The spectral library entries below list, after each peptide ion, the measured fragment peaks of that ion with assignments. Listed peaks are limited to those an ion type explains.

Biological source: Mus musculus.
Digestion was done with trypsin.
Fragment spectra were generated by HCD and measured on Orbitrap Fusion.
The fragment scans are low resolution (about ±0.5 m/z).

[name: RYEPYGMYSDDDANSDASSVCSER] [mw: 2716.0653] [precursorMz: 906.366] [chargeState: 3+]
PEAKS
129.1 [10][a1]  136.1 [41][imm(Y)]  175.1 [18][y1]  320.2 [8][b2]
391.3 [16][y3]  421.2 [20][a3]  449.3 [68][b3]  450.2 [13][b3 isotope]
494.3 [39][y4]  495.3 [12][y4 isotope]  531.0 [9][b8²⁺]  546.4 [8][b4]
574.3 [8][b9²⁺]  593.4 [23][y5]  604.5 [9][y12-H2O²⁺]  680.4 [45][y6]
681.3 [23][y6 isotope]  709.4 [33][b5]  710.4 [19][b5 isotope]  766.4 [40][b6]
767.4 [85][y7]  768.4 [38][y7 isotope]  782.5 [18][b13²⁺]  838.4 [56][y8]
897.4 [100][b7]  898.5 [60][b7 isotope]  900.6 [18][precursor-H2O³⁺]  953.4 [55][y9]
954.4 [30][y9 isotope]  1032.5 [13][a8]  1040.5 [59][y10]  1041.5 [29][y10 isotope]
1060.5 [43][b8]  1061.5 [26][b8 isotope]  1137.5 [17][y11-NH3]  1138.4 [12][y11-NH3 isotope]
1147.5 [16][b9]  1154.5 [43][y11]  1155.5 [24][y11 isotope]  1208.5 [9][y12-NH3]
1225.5 [12][y12]  1226.6 [7][y12 isotope]  1262.5 [12][b10]  1263.5 [9][b10 isotope]
1340.6 [5][y13]  1377.5 [9][b11]  1378.5 [5][b11 isotope]  1455.6 [3][y14]
1456.6 [2][y14 isotope]  1492.6 [3][b12]  1563.5 [3][b13]  1564.6 [2][b13 isotope]
Probability correct: 99%

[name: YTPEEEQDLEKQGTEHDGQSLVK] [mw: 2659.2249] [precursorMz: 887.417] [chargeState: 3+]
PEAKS
129.1 [2][y1-H2O]  147.1 [3][y1]  237.1 [13][a2]  246.2 [2][y2]
265.1 [6][b2]  620.1 [7][b5]  621.0 [2][b5 isotope]  631.4 [3][y6]
746.5 [2][y7]  778.7 [4][y14²⁺]  793.7 [13][y21-H2O³⁺ or y21-NH3³⁺]  799.7 [100][y21³⁺]
956.8 [3][y17²⁺]  1021.2 [5][y18²⁺]  1085.8 [8][y19²⁺]  1150.3 [8][y20²⁺]
1198.8 [33][y21²⁺]  1426.8 [1][y13]
Probability correct: 99%

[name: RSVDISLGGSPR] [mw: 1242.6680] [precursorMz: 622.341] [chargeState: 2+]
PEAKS
129.1 [48][a1]  157.0 [19][y1-H2O]  175.1 [37][y1]  227.1 [22][b2-NH3]
244.2 [18][b2]  255.2 [48][y2-NH3]  326.2 [23][b3-NH3]  343.1 [16][b3]
441.2 [19][b4-NH3]  458.3 [100][b4]  459.3 [19][b4 isotope]  571.4 [24][b5]
586.3 [15][y6]  613.2 [54][precursor-H2O²⁺]  786.5 [96][y8]  787.4 [40][y8 isotope]
885.4 [12][b9]  944.5 [10][a10]  972.5 [33][b10]  973.5 [16][b10 isotope]
1000.6 [18][y10]  1087.6 [30][y11]  1088.6 [25][y11 isotope]
Probability correct: 99%

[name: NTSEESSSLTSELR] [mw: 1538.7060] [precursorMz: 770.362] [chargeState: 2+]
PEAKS
175.0 [59][y1]  216.1 [63][b2]  414.2 [22][b4-H2O]  415.2 [23][b4-NH3]
487.3 [29][y4-NH3]  504.3 [23][y4]  605.4 [35][y5]  761.5 [100][precursor-H2O²⁺]
805.4 [32][y7]  892.5 [40][y8]  893.5 [22][y8 isotope]  979.5 [57][y9]
980.5 [33][y9 isotope]  1108.6 [59][y10]  1109.5 [23][y10 isotope]  1237.6 [20][y11]
1238.6 [15][y11 isotope]  1324.6 [59][y12]  1325.6 [18][y12 isotope]
Probability correct: 99%

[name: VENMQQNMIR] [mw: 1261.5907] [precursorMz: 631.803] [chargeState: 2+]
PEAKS
175.1 [61][y1]  201.1 [83][a2]  229.1 [60][b2]  343.2 [53][b3]
401.2 [55][y3-H2O]  419.4 [20][y3]  446.3 [17][a4]  516.3 [26][y4-NH3]
533.3 [34][y4]  622.7 [57][precursor-H2O²⁺]  661.4 [55][y5]  789.4 [85][y6]
790.5 [39][y6 isotope]  920.4 [42][y7]  921.4 [25][y7 isotope]  1034.5 [100][y8]
1035.5 [64][y8 isotope]  1146.6 [13][y9-NH3]  1147.5 [10][y9-NH3 isotope]  1163.5 [19][y9]
1164.6 [12][y9 isotope]
Probability correct: 99%